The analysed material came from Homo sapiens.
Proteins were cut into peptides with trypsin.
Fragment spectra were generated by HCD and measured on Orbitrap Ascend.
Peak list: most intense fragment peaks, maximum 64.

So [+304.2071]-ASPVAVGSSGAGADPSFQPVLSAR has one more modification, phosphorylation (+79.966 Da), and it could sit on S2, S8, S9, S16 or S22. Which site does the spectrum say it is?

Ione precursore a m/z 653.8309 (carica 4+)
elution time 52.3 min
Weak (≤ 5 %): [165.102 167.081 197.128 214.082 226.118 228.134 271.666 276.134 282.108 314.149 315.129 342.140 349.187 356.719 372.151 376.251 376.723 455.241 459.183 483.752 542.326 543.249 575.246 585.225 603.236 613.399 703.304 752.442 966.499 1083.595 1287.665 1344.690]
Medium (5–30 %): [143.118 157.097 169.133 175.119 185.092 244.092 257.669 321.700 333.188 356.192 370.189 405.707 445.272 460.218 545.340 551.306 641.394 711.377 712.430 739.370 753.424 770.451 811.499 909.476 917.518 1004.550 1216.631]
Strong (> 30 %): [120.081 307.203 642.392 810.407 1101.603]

Ion(s) b(4)+ at 739.370, b(5)+ at 810.407 and b(6)+ at 909.476: match for S2, no match for S8. The ions b(4)+ at 739.370, b(5)+ at 810.407 and b(6)+ at 909.476 fit S2 and not S9. On the basis of b(4)+ at 739.370, b(5)+ at 810.407 and y(10)+ at 1101.603, the site that fits is S2, not S16. The site is S2, and the peptide is written [+304.2071]-AS[+79.9663]PVAVGSSGAGADPSFQPVLSAR.

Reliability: very high
Matched peaks: 642.392 y(6)+ | 1101.603 y(10)+ | 810.407 b(5)+ | 120.081 imm(F) | 739.370 b(4)+ | 770.451 y(7)+ | 445.272 b(2)-H3PO4+ | 712.430 b(5)-H3PO4+ | 909.476 b(6)+ | 641.394 b(4)-H3PO4+ | 917.518 y(8)+ | 333.188 y(3)+ | 551.306 y(10)++ | 169.133 internal PV-CO | 1004.550 y(9)+ | 460.218 internal PSFQ | 1216.631 y(11)+ | 321.700 y(6)++ | 811.499 b(6)-H3PO4+ | 157.097 internal VG | 185.092 internal PS | 545.340 y(5)+ | 711.377 a(4)+ | 175.119 y(1)+ | 244.092 internal GAD | 753.424 y(7)-NH3+ | 543.249 b(2)+ | 276.134 internal FQ | 1344.690 y(13)+ | 315.129 internal AGAD | 167.081 internal PS-H2O | 197.128 internal PV | 376.251 b(1)+ | 966.499 b(7)+ | 376.723 y(7)-H2O++ | 1083.595 y(10)-H2O+ | 542.326 b(3)-H3PO4+ | 752.442 y(7)-H2O+ | 226.118 internal QP | 1287.665 y(12)+ | 228.134 internal AVG